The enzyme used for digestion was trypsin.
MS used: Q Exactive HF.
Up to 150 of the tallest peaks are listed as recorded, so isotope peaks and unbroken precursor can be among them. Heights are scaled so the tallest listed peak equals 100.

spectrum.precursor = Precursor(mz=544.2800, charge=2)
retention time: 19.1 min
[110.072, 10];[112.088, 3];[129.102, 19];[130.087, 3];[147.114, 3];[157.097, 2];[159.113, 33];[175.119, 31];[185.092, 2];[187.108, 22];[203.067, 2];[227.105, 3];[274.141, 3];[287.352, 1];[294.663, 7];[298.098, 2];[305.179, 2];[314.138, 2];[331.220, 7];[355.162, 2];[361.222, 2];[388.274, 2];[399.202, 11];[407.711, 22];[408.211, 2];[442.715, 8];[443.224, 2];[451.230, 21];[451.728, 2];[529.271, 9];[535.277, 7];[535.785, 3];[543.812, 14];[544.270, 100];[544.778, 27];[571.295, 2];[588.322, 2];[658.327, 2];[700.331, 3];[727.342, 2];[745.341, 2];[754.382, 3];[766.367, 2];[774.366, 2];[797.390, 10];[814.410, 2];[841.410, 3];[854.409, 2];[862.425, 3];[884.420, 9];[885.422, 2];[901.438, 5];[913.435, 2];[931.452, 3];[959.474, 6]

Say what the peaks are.
immonium R-NH3 = 112.088; int. SP-CO = 157.097; a2 = 159.113; y1 = 175.119; int. SP = 185.092; b2 = 187.108; int. PE = 227.105; b3 = 274.141; y4++ = 294.663; y2 = 331.220; int. PEQ = 355.162; y6-NH3++ = 399.202; y6++ = 407.711; y6++ 13C = 408.211; y7-NH3++ = 442.715; y7++ = 451.230; y7++ 13C = 451.728; prec-H2O++ = 535.277; y4-NH3 = 571.295; y4 = 588.322; y5-NH3 = 700.331; y6-NH3 = 797.390; y6 = 814.410; y7-NH3 = 884.420; y7-NH3 13C = 885.422; y7 = 901.438; b8 = 913.435

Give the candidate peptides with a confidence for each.
SVSPEQERR (prob. 0.95)